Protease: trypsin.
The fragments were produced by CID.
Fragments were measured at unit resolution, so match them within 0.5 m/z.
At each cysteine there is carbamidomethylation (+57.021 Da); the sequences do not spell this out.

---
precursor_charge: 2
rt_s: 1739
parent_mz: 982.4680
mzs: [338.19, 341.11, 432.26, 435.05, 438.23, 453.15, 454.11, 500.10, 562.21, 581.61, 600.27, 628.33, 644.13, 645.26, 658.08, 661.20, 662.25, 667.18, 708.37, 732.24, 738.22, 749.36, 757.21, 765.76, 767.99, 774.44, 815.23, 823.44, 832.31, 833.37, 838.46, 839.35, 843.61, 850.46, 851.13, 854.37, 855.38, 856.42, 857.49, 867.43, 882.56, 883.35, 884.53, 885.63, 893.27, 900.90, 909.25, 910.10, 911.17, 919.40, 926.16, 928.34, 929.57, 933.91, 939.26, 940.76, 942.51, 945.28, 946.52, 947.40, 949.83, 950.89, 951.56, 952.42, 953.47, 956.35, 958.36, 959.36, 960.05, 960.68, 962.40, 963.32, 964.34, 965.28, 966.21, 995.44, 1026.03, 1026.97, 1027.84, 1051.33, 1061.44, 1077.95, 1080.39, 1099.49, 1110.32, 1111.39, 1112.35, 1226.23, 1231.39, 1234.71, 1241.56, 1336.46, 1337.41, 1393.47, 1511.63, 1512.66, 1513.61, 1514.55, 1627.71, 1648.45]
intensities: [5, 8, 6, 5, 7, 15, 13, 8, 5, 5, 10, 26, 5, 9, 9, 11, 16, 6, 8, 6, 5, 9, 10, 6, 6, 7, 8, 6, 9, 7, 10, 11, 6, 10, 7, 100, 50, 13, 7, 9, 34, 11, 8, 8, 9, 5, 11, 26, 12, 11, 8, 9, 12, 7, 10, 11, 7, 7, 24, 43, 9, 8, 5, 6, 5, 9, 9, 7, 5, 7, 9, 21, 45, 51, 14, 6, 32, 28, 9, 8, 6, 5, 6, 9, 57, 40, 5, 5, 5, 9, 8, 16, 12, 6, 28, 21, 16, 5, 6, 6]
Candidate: ISHDPSTEQDPEPVDAVK
Estimated confidence: 0.99
Not ruled out: none
Monoisotopic mass: 1962.9171 Da | Residues the ladder does not order: I1-S2, P5-T7, P13-V14, D15-K18
Fragment assignments: 338.19 b3 | 432.26 y4 | 435.05 b4-H2O | 453.15 b4 | 628.33 y6 | 738.22 b7 | 757.21 y7 | 839.35 a8 | 854.37 y8 | 855.38 y8+i | 867.43 b8 | 882.56 y16^2 | 952.42 y9-NH3 | 995.44 b9 | 1080.39 y10-NH3 | 1110.32 b10 | 1111.39 b10+i | 1336.46 b12 | 1337.41 b12+i | 1511.63 y14 | 1512.66 y14+i